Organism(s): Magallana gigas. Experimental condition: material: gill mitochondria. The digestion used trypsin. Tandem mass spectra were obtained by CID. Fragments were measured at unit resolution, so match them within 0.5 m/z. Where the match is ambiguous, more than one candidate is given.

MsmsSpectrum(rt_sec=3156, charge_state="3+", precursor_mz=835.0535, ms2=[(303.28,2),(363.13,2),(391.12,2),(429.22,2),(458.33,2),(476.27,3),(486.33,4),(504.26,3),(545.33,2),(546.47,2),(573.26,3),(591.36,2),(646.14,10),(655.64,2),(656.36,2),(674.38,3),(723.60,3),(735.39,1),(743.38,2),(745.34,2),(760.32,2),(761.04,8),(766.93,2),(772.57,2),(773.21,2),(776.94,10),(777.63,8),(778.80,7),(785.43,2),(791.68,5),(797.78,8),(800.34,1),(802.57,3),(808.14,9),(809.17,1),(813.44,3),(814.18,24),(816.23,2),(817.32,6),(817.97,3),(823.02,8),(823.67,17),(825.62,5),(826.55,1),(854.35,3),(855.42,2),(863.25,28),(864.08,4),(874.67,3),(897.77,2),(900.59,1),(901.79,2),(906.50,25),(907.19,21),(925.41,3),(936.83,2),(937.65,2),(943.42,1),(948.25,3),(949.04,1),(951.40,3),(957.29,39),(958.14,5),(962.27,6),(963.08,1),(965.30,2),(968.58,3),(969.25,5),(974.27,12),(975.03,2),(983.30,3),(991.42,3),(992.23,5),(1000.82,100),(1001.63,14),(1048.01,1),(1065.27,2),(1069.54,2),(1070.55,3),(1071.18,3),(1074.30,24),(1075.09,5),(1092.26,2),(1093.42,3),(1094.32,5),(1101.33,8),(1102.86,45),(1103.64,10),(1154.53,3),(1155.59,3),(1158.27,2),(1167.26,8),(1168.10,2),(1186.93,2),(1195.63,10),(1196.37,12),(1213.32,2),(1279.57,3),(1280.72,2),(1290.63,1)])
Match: IGEGFSTSGDM[Oxidation]DNFQNQLKDGVK
Est. probability: 0.99
Next best: -
Modifications: oxidation on M11
Calculated monoisotopic mass: 2502.1333 Da
Precursor error: +2.2 ppm
Explained intensity: 50%
Cleavages seen: 11 of 22
Measured neutral mass: 2502.139 Da
Stretches of unproven order: G9-D10, M11-D12, N13-D20, G21-K23
Fragment ions: y3 = 303.28, b5-H2O = 486.33, b5 = 504.26, b6-H2O = 573.26, y11^2+ = 646.14, b7-H2O = 674.38, y13^2+ = 776.94, y22^3+ = 797.78, y15^2+ = 863.25, y16^2+ = 906.50, b10 = 951.40, y17^2+ = 957.29, y18^2+ = 1000.82, y19^2+ = 1074.30, b20^2+ = 1101.33, y20^2+ = 1102.86, y21^2+ = 1167.26, y22^2+ = 1195.63